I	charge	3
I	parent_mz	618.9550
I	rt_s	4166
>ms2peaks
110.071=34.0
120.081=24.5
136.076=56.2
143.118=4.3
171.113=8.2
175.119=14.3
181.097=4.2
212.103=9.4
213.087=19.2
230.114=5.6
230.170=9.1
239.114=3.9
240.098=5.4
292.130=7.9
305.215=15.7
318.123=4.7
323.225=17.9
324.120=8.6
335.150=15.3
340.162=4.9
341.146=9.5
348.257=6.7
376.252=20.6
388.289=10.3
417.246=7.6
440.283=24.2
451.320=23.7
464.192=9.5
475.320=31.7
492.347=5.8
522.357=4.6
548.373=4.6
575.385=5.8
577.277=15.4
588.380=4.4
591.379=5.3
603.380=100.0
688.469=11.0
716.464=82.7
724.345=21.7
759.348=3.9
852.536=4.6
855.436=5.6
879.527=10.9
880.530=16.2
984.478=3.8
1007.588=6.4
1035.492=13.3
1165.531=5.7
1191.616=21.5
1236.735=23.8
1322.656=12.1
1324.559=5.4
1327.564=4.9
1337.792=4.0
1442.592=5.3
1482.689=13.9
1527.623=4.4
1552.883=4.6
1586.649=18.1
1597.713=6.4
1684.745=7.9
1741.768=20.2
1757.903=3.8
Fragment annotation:
ion	m/z
imm(Y)	136.076
b2	475.320
imm(F)	120.081
y5	724.345
tag ion	305.215
y4	577.277
y2	335.150
y1	175.119
y3	464.192
y2-17	318.123
Best match: (+304.21)-LGSDC(+57.02)MYFLEC(+57.02)R (0.99)
Chemical formula: C73[13C]7H124N18[15N]2O24S3
Theoretical neutral mass: 1853.8435 Da
Cleavages seen: 6 of 11
Stretches of unproven order: L1-G2, S3-Y7

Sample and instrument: The sample was obtained from Rattus norvegicus. Recorded for this sample: material: hippocampus; time: young adult (8 weeks old at start); tmt mix: ethanol gavage and water gavage rats; fraction: 3. The proteins were cleaved with trypsin. The instrument in this experiment was Q Exactive HF.